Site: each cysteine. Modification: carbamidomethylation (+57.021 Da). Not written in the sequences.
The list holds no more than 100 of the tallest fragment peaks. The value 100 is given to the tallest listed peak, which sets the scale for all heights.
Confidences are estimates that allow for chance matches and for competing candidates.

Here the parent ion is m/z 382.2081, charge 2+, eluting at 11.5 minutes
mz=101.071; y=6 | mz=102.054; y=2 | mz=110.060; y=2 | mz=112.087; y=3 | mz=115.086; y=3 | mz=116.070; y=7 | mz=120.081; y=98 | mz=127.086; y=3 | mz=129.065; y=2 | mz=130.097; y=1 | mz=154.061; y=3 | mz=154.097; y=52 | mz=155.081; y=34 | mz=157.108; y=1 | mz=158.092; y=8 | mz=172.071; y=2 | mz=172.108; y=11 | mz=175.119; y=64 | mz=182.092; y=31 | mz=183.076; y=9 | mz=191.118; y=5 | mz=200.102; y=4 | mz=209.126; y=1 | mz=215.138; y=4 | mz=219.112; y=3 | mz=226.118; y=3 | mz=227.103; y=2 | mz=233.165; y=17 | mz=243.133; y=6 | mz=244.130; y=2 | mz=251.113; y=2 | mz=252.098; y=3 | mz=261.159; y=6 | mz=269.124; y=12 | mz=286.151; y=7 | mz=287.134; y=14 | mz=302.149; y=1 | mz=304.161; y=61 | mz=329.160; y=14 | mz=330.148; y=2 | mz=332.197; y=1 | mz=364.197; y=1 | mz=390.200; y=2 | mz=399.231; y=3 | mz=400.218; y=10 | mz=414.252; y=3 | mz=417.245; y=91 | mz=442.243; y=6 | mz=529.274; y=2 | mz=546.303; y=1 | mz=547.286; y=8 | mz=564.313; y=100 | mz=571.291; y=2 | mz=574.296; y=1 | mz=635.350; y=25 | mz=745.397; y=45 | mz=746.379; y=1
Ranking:
#1 QAFQAAK	80%
Annotated peaks: 101.071 [a1], 120.081 [imm. F], 172.108 [a2], 182.092 [b2-H2O], 183.076 [b2-NH3], 191.118 [AF-CO internal], 200.102 [b2], 209.126 [y4²⁺], 219.112 [AF internal], 329.160 [b3-H2O], 330.148 [b3-NH3], 400.218 [y4-NH3], 417.245 [y4], 547.286 [y5-NH3], 564.313 [y5], 635.350 [y6]

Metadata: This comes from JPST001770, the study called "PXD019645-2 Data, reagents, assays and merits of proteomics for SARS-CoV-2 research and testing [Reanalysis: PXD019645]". The proteins were cleaved with trypsin. Data were collected on Orbitrap Fusion Lumos.